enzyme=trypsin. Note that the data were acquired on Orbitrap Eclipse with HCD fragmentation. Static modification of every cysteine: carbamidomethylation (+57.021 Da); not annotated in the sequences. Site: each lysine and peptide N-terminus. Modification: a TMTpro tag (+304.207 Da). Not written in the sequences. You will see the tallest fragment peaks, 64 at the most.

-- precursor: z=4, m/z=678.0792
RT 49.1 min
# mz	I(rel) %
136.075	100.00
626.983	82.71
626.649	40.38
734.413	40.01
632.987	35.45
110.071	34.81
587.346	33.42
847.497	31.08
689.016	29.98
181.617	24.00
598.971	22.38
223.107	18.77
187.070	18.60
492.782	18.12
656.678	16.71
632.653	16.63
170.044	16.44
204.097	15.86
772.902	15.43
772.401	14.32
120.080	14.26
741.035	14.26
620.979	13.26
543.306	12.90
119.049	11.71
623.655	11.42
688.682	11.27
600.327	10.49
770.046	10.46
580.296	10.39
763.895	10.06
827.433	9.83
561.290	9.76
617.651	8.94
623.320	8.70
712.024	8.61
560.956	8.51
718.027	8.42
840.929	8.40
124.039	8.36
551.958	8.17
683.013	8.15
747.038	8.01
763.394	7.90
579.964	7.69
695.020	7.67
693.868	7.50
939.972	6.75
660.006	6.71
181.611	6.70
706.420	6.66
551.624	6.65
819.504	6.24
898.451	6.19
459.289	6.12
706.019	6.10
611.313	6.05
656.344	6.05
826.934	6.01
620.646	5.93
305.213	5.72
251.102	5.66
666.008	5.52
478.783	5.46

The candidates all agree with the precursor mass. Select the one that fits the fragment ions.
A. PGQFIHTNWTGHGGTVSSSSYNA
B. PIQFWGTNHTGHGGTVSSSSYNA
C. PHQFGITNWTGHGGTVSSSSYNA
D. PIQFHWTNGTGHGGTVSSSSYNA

Choose A, PGQFIHTNWTGHGGTVSSSSYNA. Matches among the b and y ions: 14 for A, 7 for B, 10 for C and 7 for D.

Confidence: 99%
Ions assigned: 110.07 Imm-H, 120.08 Imm-F, 136.08 Imm-Y, 187.07 y2-NH3+, 204.10 y2+, 223.11 int(SY-CO), 251.10 int(SY), 305.21 whole tag, 459.29 b2+, 492.78 b6++, 543.31 b7++, 560.96 b12+++, 561.29 b12+++ isotope, 579.96 b13+++, 580.30 b13+++ isotope, 587.35 b3+, 598.97 b14+++, 600.33 b8++, 632.65 b15+++, 632.99 b15+++ isotope, 706.42 a4+, 734.41 b4+, 763.39 b11-H2O++, 763.90 b11-H2O++ isotope, 772.40 b11++, 772.90 b11++ isotope, 819.50 a5+, 840.93 b12++, 847.50 b5+